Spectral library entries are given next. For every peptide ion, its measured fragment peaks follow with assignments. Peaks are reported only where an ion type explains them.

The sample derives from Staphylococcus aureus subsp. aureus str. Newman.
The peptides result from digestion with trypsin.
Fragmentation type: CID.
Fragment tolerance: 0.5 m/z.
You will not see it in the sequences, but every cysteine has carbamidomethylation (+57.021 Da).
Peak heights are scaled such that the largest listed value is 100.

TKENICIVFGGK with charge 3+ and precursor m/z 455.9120
- 254.16:10 <y5²⁺>
- 261.12:11 <y3>
- 293.78:11 <b5²⁺>
- 310.68:14 <y6²⁺>
- 373.57:52 <b6²⁺>
- 390.68:48 <y7²⁺>
- 408.14:73 <y4>
- 430.19:41 <b7²⁺>
- 447.25:19 <y8²⁺>
- 479.77:15 <b8²⁺>
- 507.30:100 <y5>
- 568.74:17 <y10²⁺>
- 586.36:26 <b5>
- 620.39:87 <y6>
- 633.28:55 <y11²⁺>
- 746.32:24 <b6>
- 780.44:40 <y7>
- 859.50:13 <b7>
Chance of being right: 99%

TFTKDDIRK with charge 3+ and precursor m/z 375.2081
- 129.08:2 <y1-H2O>
- 147.14:2 <y1>
- 208.62:27 <y3²⁺>
- 221.11:26 <a2>
- 249.06:8 <b2>
- 266.20:13 <y4²⁺>
- 303.14:3 <y2>
- 354.64:3 <b6²⁺>
- 387.80:2 <y6²⁺>
- 416.32:4 <y3>
- 438.32:100 <y7²⁺>
- 489.36:5 <b8²⁺>
- 511.91:20 <y8²⁺>
- 593.33:4 <b5>
- 646.38:3 <y5>
- 690.36:4 <b6-H2O>
- 708.33:10 <b6>
- 709.42:2 <b6 13C>
Chance of being right: 99%

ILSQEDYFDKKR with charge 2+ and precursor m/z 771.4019
- 303.26:3 <y2>
- 413.30:4 <y3-H2O>
- 431.44:22 <y3>
- 442.34:2 <b4>
- 546.39:6 <y4>
- 571.41:4 <b5>
- 649.33:13 <y10-H2O²⁺>
- 658.47:100 <y10²⁺>
- 686.45:10 <b6>
- 693.45:10 <y5>
- 715.15:30 <y11²⁺>
- 762.56:45 <precursor-H2O²⁺>
- 856.58:37 <y6>
- 857.55:8 <y6 13C>
- 953.65:3 <y7-H2O>
- 971.58:26 <y7>
- 972.60:6 <y7 13C>
- 1093.61:3 <b9-H2O>
- 1100.69:17 <y8>
- 1101.66:5 <y8 13C>
- 1111.53:7 <b9>
- 1228.82:5 <y9>
- 1229.78:3 <y9 13C>
- 1297.69:3 <y10-H2O>
- 1315.73:19 <y10>
- 1316.70:5 <y10 13C>
- 1367.78:9 <b11>
Chance of being right: 99%

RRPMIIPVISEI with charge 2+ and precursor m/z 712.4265
- 482.41:22 <b8²⁺>
- 538.82:22 <b9²⁺>
- 647.05:100 <b11²⁺>
- 657.31:18 <y6>
- 703.69:32 <precursor-H2O²⁺>
- 750.53:32 <b6-NH3>
- 767.58:22 <b6>
- 946.69:15 <b8-NH3>
- 963.70:7 <b8>
- 1076.77:7 <b9>
Chance of being right: 99%

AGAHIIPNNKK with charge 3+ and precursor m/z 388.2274
- 147.10:6 <y1>
- 282.23:15 <b6²⁺>
- 300.75:89 <y5²⁺>
- 321.99:22 <b7-H2O²⁺ or y8³⁺>
- 330.79:14 <b7²⁺>
- 337.23:11 <b4>
- 345.71:24 <y9³⁺>
- 357.43:12 <y6²⁺>
- 364.63:43 <y10³⁺>
- 413.87:7 <y7²⁺>
- 450.29:32 <b5>
- 451.39:6 <b5 13C>
- 482.48:50 <y8²⁺>
- 503.37:18 <y4>
- 504.38:5 <y4 13C>
- 518.01:98 <y9²⁺>
- 546.55:100 <y10²⁺>
- 563.39:68 <b6>
- 564.40:14 <b6 13C>
- 583.41:18 <y5-NH3>
- 600.44:95 <y5>
- 601.46:23 <y5 13C>
- 713.57:5 <y6>
- 826.66:4 <y7>
Chance of being right: 99%